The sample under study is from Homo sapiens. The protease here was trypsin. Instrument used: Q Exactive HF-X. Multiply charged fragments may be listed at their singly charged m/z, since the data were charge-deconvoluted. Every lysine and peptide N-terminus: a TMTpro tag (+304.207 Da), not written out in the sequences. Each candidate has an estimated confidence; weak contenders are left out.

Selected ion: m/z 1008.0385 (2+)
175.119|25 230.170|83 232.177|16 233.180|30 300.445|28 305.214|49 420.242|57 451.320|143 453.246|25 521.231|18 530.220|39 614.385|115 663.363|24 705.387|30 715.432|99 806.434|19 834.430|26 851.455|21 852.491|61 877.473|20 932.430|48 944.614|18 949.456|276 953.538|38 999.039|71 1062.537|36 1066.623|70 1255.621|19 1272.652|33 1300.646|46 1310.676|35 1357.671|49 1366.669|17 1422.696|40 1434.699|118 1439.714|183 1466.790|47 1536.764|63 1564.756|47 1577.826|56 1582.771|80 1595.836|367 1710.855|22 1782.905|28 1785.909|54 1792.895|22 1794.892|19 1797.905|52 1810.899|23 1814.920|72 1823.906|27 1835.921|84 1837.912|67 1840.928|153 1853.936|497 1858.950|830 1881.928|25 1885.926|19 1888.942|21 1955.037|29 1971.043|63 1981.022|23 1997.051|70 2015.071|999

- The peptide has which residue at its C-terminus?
  Lysine, written K.

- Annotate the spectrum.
  y1	451.320
y2	614.385
y3	715.432
y4	852.491
y5	953.538
y6	1066.623
y9	1466.790
y10	1595.836
b1	420.242
b3	705.387
b4	834.430
b5	949.456
b6	1062.537
b8	1300.646
b10	1564.756
y10-18	1577.826
b5-17	932.430
a4	806.434
a8	1272.652
a10	1536.764
precursor-18^2	999.039
precursor	2015.071
int ITHT	453.246
int ERED	530.220
tag ion	305.214

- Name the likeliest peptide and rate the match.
  DEREDITHTYK
How sure: 99%